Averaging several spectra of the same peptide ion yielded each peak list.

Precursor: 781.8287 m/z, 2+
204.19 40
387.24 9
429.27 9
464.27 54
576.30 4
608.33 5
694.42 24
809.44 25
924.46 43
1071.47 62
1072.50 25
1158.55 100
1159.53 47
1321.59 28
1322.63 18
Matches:
#1 SGPYSFDDMVEMGK (prob. 99%)
PTMs: none | Molecular formula: C67H99N15O24S2 | Calculated monoisotopic mass: 1561.6429 Da | Share of listed intensity explained: 96% | Bond coverage: 8 of 13 | Order not shown by the fragments: S1-P3, M9-V10, E11-M12, G13-K14
Fragment ions: y2 = 204.19; b4-H2O = 387.24; y4 = 464.27; y6 = 694.42; y7 = 809.44; y8 = 924.46; y9 = 1071.47; y9 13C = 1072.50; y10 = 1158.55; y10 13C = 1159.53; y11 = 1321.59; y11 13C = 1322.63

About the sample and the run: organism=Zea mays. Spectra were acquired by HCD fragmentation. MS2 resolution: low (0.5 m/z tolerance).